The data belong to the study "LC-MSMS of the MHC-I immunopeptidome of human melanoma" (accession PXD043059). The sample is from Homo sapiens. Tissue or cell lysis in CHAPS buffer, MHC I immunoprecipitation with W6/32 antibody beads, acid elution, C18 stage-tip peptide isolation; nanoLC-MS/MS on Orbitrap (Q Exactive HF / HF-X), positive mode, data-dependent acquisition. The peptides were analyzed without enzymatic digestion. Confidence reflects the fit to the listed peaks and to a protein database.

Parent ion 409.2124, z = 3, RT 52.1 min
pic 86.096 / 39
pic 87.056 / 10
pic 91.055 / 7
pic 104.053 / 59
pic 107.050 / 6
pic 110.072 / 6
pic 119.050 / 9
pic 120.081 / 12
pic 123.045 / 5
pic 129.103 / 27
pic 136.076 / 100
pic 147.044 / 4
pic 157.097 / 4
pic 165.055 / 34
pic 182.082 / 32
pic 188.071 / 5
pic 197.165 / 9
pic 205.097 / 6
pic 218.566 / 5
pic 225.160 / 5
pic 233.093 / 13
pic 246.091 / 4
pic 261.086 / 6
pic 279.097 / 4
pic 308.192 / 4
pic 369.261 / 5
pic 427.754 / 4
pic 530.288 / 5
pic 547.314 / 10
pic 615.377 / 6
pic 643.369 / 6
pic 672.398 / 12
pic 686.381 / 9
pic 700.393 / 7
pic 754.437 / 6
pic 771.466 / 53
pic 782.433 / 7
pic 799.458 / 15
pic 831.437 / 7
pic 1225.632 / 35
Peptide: RMKNIGVMNY (very strong)
PTMs: none | Cleavages seen: 5 of 9 | Neutral mass: 1224.615 Da | Residues whose order the peaks leave open: R1-N4, M8-N9
Interpreted peaks:
- imm(L/I), 86.10
- imm(N), 87.06
- imm(M), 104.05
- int GV-CO, 129.10
- imm(Y), 136.08
- int GV, 157.10
- y1, 182.08
- int MN, 246.09
- y2-NH3, 279.10
- b4, 530.29
- a5, 615.38
- b5, 643.37
- a6, 672.40
- b6, 700.39
- a7, 771.47
- b7-NH3, 782.43
- b7, 799.46